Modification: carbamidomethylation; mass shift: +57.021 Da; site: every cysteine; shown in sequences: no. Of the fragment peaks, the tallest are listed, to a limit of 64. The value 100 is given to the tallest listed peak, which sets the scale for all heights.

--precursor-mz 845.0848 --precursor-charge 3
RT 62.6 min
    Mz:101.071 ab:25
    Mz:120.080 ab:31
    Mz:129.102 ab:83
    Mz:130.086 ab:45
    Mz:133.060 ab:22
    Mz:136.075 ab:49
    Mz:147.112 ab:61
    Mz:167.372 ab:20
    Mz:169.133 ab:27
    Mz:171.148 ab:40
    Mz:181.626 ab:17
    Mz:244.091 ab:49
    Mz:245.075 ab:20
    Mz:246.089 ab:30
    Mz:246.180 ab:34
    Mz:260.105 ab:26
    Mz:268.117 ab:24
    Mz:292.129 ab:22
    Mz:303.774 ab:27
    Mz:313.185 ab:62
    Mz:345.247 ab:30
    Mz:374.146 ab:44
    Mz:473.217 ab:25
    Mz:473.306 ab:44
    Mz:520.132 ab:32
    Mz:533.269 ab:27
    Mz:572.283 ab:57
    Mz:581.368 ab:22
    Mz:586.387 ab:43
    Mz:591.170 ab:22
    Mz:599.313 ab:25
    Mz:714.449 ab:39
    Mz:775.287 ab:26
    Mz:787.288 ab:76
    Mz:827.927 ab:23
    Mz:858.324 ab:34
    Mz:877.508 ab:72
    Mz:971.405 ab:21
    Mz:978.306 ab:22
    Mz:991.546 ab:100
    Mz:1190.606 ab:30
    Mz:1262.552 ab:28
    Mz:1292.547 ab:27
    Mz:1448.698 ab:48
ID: VVNMQPVACDEDALNYQLQVVK, probable
Molecular formula: C109H177N29O36S2 | Error: -1.1 ppm | Explained intensity: 62% | Protein: Nesprin-1-like (LOC116308019, A0A6P8J3K3) | Protein positions: 5063-5084 | Neutral mass: 2532.233 Da | Order taken from the database: V1-N3, M4-Q5, P6-L14
Peak annotations: 101.071 imm Q, 129.102 y1-18, 130.086 y1-17, 136.075 imm Y, 147.112 y1, 171.148 a2, 245.075 int. DE, 246.089 int. NM, 246.180 y2, 260.105 int. MQ, 292.129 int. YQ, 313.185 b3, 345.247 y3, 374.146 int. NMQ, 473.217 int. VNMQ, 473.306 y4, 520.132 int. CDED, 533.269 int. YQLQ, 572.283 b5, 586.387 y5, 714.449 y6, 877.508 y7, 991.546 y8

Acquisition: The sample derives from Actinia fragacea. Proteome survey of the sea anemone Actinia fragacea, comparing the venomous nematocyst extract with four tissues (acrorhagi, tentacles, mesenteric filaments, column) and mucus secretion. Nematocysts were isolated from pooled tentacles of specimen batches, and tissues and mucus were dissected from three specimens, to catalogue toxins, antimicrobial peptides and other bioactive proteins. Experimental condition: extract: SDT buffer protein extract, trypsin digest. Protein cleavage by trypsin. The mass spectrometer used for acquisition was Q Exactive HF.